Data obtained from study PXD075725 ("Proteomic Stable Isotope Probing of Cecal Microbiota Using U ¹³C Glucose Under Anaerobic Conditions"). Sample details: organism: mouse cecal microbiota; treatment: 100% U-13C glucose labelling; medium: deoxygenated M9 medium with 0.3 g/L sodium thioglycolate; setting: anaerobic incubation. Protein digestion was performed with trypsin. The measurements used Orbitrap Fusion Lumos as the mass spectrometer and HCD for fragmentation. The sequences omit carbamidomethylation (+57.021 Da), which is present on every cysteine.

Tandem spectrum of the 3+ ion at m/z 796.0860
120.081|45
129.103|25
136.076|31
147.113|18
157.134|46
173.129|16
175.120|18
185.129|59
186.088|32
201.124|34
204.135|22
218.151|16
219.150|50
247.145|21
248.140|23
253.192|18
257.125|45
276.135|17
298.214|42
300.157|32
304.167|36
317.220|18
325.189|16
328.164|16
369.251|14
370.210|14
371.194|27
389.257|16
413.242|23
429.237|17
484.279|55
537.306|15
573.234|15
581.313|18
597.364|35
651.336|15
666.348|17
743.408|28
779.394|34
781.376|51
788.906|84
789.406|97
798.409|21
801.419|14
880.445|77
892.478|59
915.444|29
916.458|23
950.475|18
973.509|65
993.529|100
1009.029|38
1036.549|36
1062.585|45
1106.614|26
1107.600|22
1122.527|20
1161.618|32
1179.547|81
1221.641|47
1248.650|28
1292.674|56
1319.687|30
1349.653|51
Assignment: ANAIAPGFIETAMTAALPEDVRK (0.90)
Modifications: none
Molecular formula: C105H172N28O33S
Monoisotopic mass: 2385.2362 Da
Precursor mass error: -0.0 ppm
Matched intensity: 14%
Backbone bonds with an ion: 6 of 22
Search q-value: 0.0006
Observed mass: 2385.236 Da
Order taken from the database: A1-N2, P6-L17, P18-R22
Interpreted peaks: {"y1 +K": 147.11, "y6": 743.41, "y18^2": 973.51, "y19^2 +A": 1009.03, "b2 +AN": 186.09, "b3 +A": 257.13, "b4 +I": 370.21, "y1-18": 129.10, "F immonium": 120.08}